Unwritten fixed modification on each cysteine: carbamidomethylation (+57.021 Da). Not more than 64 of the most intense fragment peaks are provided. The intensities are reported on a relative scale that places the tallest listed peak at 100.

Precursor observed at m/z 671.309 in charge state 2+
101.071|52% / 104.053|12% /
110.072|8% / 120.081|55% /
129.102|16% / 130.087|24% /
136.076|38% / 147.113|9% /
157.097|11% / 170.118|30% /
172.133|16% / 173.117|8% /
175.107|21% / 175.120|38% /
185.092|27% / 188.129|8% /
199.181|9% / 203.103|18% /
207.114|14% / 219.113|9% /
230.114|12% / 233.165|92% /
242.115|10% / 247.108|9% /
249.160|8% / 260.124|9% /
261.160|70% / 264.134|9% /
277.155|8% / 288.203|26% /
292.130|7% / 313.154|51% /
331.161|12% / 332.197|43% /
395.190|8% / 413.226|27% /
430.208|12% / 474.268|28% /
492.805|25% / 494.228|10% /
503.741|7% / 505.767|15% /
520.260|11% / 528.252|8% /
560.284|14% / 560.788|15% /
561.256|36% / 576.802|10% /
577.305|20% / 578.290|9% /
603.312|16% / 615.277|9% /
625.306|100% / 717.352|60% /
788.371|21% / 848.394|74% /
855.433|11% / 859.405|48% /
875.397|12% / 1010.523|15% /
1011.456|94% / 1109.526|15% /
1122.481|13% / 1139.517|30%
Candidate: TTQYMNEGELR
Match probability: 0.99
Calculated monoisotopic mass: 1340.6031 Da
Intensity explained: 42%
Bonds covered: 8 of 10
Protein: Protein deacetylase HDAC6 (HDAC6, Q9UBN7)
Precursor neutral mass: 1340.603 Da
Stretches of unproven order: G8-E9
Matched peaks: 175.120 y1, 288.203 y2, 474.268 y4, 603.312 y5, 717.352 y6, 848.394 y7, 1011.456 y8, 1139.517 y9, 203.103 b2, 331.161 b3, 494.228 b4, 1122.481 y9-NH3, 561.256 y9-H2O++, 185.092 b2-H2O, 313.154 b3-H2O, 175.107 a2, 101.071 imm Q, 104.053 imm M, 136.076 imm Y

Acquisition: The biological source of the sample is Homo sapiens. Sample conditions: method: Q Exactive, LC-MS/MS. Precursors were fragmented using HCD.